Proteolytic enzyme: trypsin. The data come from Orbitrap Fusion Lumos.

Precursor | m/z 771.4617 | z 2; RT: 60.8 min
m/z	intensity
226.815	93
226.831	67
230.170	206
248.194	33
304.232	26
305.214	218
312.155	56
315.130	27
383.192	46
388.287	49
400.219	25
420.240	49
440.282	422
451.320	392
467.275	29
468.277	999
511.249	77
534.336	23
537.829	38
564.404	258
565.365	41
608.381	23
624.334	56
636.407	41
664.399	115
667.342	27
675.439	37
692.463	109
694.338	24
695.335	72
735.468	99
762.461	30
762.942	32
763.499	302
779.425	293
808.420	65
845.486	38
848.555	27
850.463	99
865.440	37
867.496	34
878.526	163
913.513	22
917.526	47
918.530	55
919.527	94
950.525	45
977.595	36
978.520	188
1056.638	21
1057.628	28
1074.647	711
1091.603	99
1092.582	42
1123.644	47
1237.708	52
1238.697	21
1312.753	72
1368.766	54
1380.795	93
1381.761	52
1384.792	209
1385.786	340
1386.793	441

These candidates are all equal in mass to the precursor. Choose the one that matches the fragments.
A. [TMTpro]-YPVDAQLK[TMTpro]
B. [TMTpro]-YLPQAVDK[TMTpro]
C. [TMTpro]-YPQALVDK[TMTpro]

The answer is [TMTpro]-YPVDAQLK[TMTpro], option A.

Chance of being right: 0.99
Peak annotations: 468.277 b1 | 1074.647 y7 | 440.282 a1 | 451.320 y1 | 763.499 y4 | 779.425 b4 | 564.404 y2 | 305.214 intact tag | 978.520 b6 | 878.526 y5 | 664.399 b3 | 692.463 y3 | 850.463 b5 | 1091.603 b7 | 511.249 internal PVDAQ | 624.334 internal PVDAQL | 312.155 internal PVD | 383.192 internal PVDA | 950.525 a6 | 636.407 a3 | 537.829 y7(2+) | 675.439 y3-NH3 | 977.595 y6 | 762.942 p-NH3(2+) | 762.461 p-H2O(2+) | 1057.628 y7-NH3 | 315.130 internal DAQ | 1056.638 y7-H2O
Probably mixed in: [TMTpro]-DGSMIGLNK[TMTpro] (2+), giving 565.365 y2 | 695.335 b4 | 735.468 y4 | 808.420 b5 | 848.555 y5 | 865.440 b6 | 1123.644 y8